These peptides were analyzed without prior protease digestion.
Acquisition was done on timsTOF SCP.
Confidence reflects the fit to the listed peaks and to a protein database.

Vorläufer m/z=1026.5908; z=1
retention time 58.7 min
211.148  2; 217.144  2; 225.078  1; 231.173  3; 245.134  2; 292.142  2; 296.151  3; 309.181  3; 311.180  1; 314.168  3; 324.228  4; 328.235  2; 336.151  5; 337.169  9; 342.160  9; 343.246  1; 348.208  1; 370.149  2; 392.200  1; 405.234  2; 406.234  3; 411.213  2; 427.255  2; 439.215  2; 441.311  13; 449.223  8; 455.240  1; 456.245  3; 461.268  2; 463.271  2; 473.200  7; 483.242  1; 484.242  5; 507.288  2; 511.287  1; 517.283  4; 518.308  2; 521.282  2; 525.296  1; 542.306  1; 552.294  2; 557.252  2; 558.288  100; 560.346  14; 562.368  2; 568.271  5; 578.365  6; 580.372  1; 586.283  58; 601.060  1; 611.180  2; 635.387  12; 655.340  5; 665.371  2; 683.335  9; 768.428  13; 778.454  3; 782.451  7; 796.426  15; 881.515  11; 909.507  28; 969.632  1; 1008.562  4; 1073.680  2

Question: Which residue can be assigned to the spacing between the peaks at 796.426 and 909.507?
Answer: The interval measures 113.081 and matches leucine or isoleucine (L/I), residue mass 113.084.

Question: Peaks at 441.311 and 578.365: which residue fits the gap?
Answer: The residue mass of histidine (H) is 137.059, which matches the gap of 137.054.

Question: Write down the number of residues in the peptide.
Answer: 9 amino acid residues.

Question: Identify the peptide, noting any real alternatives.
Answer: MLFGHPLLV, 0.99

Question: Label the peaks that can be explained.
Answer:
211.148	internal PL
217.144	a2
231.173	y2
245.134	b2
292.142	internal GHP
324.228	internal PLL
342.160	internal FGH
348.208	internal HPL
392.200	b3
439.215	internal FGHP
441.311	y4
449.223	b4
455.240	internal LFGH
558.288	a5
568.271	b5-H2O
578.365	y5
586.283	b5
635.387	y6
655.340	a6
683.335	b6
768.428	a7
782.451	y7
796.426	b7
881.515	a8
909.507	b8
1008.562	parent-H2O

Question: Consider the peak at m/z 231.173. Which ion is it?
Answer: The peak at m/z 231.173 belongs to y2, i.e. the last 2 residues (LV), charge 1+.